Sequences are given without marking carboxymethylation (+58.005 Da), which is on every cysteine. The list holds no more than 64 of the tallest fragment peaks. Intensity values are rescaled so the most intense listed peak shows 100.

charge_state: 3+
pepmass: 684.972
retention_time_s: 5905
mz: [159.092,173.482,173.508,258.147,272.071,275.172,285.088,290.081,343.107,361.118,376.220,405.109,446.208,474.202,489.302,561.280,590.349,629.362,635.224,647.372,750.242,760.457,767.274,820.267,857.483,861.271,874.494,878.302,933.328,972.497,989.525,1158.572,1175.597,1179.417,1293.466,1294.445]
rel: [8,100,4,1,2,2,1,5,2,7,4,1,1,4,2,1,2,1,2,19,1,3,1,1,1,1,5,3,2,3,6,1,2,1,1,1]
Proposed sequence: CQAICDQWDNLGTLTQK, firm, 99%
PTMs: only the fixed ones | Backbone bonds with an ion: 14 of 16 | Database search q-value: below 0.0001 | Order not fixed by the main ion series: C1-Q2, Q16-K17
Matched peaks: W immonium = 159.09, y2-NH3 = 258.15, b2-H2O = 272.07, y2 = 275.17, b2 = 290.08, b3-H2O = 343.11, b3 = 361.12, y3 = 376.22, int(CDQ) = 405.11, a4 = 446.21, b4 = 474.20, y4 = 489.30, y5 = 590.35, y6-H2O = 629.36, b5 = 635.22, y6 = 647.37, b6 = 750.24, y7 = 760.46, b7-NH3 = 861.27, y8 = 874.49, b7 = 878.30, y9-NH3 = 972.50, y9 = 989.53, y10-NH3 = 1158.57, y10 = 1175.60, b9 = 1179.42

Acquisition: The origin of the sample is Sus scrofa. Sample details: material: vocal fold; treatment: native (not decellularized). The protease here was trypsin. Spectrometer: Orbitrap Fusion.